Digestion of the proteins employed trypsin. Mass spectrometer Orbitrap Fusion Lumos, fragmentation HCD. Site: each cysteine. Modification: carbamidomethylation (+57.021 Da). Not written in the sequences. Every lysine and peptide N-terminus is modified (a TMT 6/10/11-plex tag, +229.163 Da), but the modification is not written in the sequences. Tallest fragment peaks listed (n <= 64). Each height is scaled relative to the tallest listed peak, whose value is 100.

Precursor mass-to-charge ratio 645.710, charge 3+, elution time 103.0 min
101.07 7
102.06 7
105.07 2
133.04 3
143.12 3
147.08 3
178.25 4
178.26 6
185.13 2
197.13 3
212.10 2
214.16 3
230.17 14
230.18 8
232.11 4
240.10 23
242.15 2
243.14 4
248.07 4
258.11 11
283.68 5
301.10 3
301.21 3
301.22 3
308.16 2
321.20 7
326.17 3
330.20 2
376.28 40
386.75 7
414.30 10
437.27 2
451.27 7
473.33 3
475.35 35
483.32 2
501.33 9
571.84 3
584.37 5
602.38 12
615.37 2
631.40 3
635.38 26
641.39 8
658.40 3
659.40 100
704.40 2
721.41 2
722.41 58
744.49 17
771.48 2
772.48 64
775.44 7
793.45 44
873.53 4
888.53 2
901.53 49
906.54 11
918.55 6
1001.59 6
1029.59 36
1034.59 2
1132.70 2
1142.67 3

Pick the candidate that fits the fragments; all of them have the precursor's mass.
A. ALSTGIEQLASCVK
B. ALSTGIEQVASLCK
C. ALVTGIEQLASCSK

A, i.e. ALSTGIEQLASCVK. Compare the matched b and y ions: 16 for A, 11 for B and 3 for C.

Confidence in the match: 99%
Marked peaks: 101.07 imm(Q); 102.06 imm(E); 133.04 imm(C(cam)); 185.13 LA internal; 214.16 QL-CO internal; 230.17 tag ion; 240.10 EQ-H2O internal; 242.15 QL internal; 243.14 IE internal; 248.07 SC internal; 258.11 EQ internal; 301.21 b1; 376.28 y1; 414.30 b2; 473.33 a3; 475.35 y2; 483.32 b3-H2O; 501.33 b3; 584.37 b4-H2O; 602.38 b4; 631.40 a5; 635.38 y3; 641.39 b5-H2O; 659.40 b5; 704.40 y4-H2O; 722.41 y4; 744.49 a6; 772.48 b6; 775.44 y5-H2O; 793.45 y5; 873.53 a7; 888.53 y6-H2O; 901.53 b7; 906.54 y6; 1001.59 a8; 1029.59 b8; 1034.59 y7; 1142.67 b9